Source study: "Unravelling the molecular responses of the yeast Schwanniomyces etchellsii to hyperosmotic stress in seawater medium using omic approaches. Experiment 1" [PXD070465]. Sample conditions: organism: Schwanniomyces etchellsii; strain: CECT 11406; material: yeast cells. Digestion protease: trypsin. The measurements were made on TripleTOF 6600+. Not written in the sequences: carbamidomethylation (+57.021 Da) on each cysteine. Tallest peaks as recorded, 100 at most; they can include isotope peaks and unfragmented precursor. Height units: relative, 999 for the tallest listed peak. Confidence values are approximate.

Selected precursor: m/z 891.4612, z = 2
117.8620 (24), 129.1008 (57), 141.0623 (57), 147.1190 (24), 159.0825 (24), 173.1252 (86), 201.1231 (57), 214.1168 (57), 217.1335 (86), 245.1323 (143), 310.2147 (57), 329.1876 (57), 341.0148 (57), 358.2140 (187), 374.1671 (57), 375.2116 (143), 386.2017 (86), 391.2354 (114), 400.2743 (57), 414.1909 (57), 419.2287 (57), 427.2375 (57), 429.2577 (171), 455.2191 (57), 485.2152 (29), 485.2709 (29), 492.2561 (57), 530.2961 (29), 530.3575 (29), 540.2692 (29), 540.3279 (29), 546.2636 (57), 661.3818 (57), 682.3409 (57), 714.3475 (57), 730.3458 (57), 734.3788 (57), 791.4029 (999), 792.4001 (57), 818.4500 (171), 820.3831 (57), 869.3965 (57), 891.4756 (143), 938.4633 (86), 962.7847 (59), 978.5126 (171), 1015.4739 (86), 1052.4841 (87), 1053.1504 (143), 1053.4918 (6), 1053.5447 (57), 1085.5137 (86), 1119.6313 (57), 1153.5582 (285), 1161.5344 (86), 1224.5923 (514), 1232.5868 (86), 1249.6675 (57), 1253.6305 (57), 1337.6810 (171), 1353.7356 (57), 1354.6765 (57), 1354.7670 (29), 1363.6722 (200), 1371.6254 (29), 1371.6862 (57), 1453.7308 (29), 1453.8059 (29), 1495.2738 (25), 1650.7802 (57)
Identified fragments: y1-H2O 129.1008; a2 173.1252; b2 201.1231; internal-IPF 358.2140; y3 375.2116; b4-H2O 427.2375; internal-PFIAT 530.2961; y14 2+ 791.4029; y8 938.4633; y10 1153.5582; y11 1224.5923; y12 1337.6810
Proposed sequence: SIPFIATNIDSTFPMK, 90%
Modifications: none; Formula: C82H128N18O24S; Theoretical neutral mass: 1780.9070 Da; Bond coverage: 6 of 15; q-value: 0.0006; Order not fixed by the main ion series: S1-I2, P3-F4, T7-N8, I9-F13, P14-K16